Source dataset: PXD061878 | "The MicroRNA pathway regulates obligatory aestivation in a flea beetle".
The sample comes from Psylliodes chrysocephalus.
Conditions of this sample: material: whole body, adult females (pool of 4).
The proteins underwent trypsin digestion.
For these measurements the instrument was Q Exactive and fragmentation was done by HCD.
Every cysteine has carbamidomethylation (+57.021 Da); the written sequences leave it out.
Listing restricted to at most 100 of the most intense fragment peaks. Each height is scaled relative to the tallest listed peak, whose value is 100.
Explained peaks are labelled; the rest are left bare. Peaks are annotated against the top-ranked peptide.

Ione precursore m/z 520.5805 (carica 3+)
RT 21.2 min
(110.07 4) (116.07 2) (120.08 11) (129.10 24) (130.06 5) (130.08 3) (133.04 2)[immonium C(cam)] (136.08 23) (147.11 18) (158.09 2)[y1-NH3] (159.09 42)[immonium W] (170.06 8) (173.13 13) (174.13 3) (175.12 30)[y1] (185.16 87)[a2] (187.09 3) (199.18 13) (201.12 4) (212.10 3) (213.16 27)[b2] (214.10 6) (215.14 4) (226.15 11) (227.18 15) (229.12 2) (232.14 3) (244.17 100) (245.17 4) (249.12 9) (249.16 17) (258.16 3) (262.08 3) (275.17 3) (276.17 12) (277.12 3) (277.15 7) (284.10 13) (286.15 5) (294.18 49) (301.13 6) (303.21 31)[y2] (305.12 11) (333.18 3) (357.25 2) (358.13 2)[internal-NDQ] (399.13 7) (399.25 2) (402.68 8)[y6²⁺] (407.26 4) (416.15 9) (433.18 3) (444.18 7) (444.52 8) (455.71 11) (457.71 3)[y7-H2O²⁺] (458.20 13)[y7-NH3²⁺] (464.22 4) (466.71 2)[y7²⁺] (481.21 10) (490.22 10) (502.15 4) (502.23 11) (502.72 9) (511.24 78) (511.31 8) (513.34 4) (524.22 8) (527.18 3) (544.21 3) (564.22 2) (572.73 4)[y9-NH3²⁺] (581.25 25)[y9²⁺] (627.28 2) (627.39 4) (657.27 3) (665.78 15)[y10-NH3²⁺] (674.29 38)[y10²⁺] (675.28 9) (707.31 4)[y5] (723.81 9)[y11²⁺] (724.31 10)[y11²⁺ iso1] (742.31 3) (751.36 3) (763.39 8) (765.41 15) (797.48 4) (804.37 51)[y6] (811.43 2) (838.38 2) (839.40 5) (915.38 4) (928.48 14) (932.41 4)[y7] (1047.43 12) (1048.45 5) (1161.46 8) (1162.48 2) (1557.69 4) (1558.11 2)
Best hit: IVWNDQPCEDKR
Match probability: 99%
Modified residues: only the fixed ones | Molecular formula: C66H102N20O22S | Calculated monoisotopic mass: 1558.7198 Da | Explained intensity: 35% | Cleavages seen: 8 of 11 | From protein: C-type lectin domain-containing protein (PSYICH_LOCUS13217, A0A9P0D2A9) | Residues the ladder does not order: N4-D5, C8-D10